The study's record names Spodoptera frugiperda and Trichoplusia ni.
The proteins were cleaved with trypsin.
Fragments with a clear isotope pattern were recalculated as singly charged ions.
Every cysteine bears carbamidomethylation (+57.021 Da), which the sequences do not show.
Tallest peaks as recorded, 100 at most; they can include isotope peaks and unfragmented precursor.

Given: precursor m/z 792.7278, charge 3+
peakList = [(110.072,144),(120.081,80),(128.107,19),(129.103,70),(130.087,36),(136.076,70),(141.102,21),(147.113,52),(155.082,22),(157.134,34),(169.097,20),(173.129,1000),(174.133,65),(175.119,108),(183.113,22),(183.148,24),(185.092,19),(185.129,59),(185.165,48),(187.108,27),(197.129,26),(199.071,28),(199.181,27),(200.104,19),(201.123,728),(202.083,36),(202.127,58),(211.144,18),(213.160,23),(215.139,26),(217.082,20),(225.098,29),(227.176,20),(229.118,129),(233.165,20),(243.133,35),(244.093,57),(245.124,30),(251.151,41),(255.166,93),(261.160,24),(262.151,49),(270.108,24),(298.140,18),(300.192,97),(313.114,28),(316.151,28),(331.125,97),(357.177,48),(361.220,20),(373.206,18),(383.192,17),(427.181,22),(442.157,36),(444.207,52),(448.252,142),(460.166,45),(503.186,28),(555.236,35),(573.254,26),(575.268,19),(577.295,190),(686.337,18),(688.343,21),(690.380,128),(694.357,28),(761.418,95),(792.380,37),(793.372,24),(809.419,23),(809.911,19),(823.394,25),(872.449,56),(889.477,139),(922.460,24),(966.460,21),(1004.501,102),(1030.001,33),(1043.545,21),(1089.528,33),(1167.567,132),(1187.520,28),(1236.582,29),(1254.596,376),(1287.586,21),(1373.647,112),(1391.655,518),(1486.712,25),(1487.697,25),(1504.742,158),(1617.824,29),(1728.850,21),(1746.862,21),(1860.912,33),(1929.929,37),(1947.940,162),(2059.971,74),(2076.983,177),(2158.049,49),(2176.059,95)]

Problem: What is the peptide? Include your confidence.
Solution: SLVESNELLHSYDQAIESVSR
How sure: 99%

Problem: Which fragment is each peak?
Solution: 175.119 -> y1, 262.151 -> y2, 361.220 -> y3, 448.252 -> y4, 577.295 -> y5, 690.380 -> y6, 761.418 -> y7, 889.477 -> y8, 1004.501 -> y9, 1167.567 -> y10, 1254.596 -> y11, 1391.655 -> y12, 1504.742 -> y13, 1617.824 -> y14, 809.419 -> y14++, 1746.862 -> y15, 1860.912 -> y16, 1947.940 -> y17, 2076.983 -> y18, 2176.059 -> y19, 201.123 -> b2, 300.192 -> b3, 1487.697 -> b13, 245.124 -> y2-NH3, 1236.582 -> y11-H2O, 1373.647 -> y12-H2O, 1728.850 -> y15-H2O, 1929.929 -> y17-H2O, 2059.971 -> y18-NH3, 1030.001 -> y18-H2O++, 2158.049 -> y19-H2O, 183.113 -> b2-H2O, 173.129 -> a2, 157.134 -> int. AI-CO, 169.097 -> int. SV-H2O, 185.129 -> int. AI, 185.165 -> int. LV-CO, 187.108 -> int. SV, 199.071 -> int. ES-H2O, 199.181 -> int. LL-CO, 200.104 -> int. QA, 202.083 -> int. SN, 213.160 -> int. LV, 215.139 -> int. EL-CO, 217.082 -> int. ES, 225.098 -> int. HS, 227.176 -> int. LL, 229.118 -> int. VE, 243.133 -> int. EL, 244.093 -> int. NE, 251.151 -> int. LH, 298.140 -> int. VES-H2O, 313.114 -> int. ESN-H2O, 316.151 -> int. VES, 331.125 -> int. ESN, 357.177 -> int. NEL, 444.207 -> int. SNEL, 460.166 -> int. ESNE, 503.186 -> int. HSYD, 110.072 -> imm. H, 136.076 -> imm. Y, 174.133 -> a2 13C, 202.127 -> b2 13C

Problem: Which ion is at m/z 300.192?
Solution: m/z: 300.192 | Ion: b3 | Description: the first 3 residues (SLV), charge 1+

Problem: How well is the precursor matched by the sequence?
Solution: The theoretical value, m/z 792.7274, yields a relative error of +0.5 ppm.

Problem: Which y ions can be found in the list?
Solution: y1, y2, y3, y4, y5, y6, y7, y8, y9, y10, y11, y12, y13, y14, y15, y16, y17, y18 and y19.

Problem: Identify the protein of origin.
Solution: E3 SUMO-protein ligase RanBP2 (LOC118263103, A0A9R0EG43, Spodoptera frugiperda), residues 250 to 270; it is shared, with other genes numbering 1.